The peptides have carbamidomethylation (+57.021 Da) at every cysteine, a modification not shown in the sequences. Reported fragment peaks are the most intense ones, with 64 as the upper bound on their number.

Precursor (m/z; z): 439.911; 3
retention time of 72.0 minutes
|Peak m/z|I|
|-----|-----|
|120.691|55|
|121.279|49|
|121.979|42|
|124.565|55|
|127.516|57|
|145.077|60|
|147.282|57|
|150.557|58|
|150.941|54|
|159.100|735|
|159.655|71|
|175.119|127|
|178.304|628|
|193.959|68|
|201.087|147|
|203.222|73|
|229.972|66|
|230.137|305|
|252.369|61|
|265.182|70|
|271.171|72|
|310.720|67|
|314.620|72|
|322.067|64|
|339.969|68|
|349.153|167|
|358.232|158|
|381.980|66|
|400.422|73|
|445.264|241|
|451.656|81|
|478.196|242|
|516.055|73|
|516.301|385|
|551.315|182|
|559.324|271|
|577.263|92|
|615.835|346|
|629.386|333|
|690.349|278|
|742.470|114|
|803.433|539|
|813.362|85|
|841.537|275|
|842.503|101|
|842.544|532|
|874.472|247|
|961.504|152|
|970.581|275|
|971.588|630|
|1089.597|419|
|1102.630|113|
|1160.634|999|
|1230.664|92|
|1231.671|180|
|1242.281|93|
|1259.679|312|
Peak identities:
y1 +R: 175.119
z1 +R: 159.100
z2 +A: 230.137
z3 +K: 358.232
z4 +S: 445.264
z5 +A: 516.301
z6 +L: 629.386
z7 +L: 742.470
z8 +V: 841.537
z9 +E: 970.581
z10++ +M: 551.315
z11 +E: 1230.664
z11++: 615.835
c3 +AEM: 349.153
c4 +E: 478.196
c5 +V: 577.263
c6 +L: 690.349
c7 +L: 803.433
c8 +A: 874.472
c9 +S: 961.504
c10 +K: 1089.597
c11 +A: 1160.634
z8+H: 842.544
z9+H: 971.588
z10+H: 1102.630
z11+H: 1231.671
Candidate sequences:
- AEMEVLLASKAR - very strong
Mods: none
Calculated mass: 1316.7122 Da
Bonds covered: 11 of 11
Source protein: Plectin (PLEC, Q15149)
Protein's organism: Homo sapiens
Stretches of unproven order: none

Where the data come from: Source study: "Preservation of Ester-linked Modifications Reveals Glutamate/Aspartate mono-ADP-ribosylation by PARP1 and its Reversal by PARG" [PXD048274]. The sample comes from Homo sapiens. Sample conditions: strain: U2OS; material: cells; genotype: HPF1 knockout; treatment: hydrogen peroxide; dose: 2 mM; time: 10 min; extract: nuclear soluble fraction, mono-ADP-ribose peptide enrichment. Proteins were digested with trypsin. How were the spectra acquired? On Orbitrap Fusion Lumos, using ETD.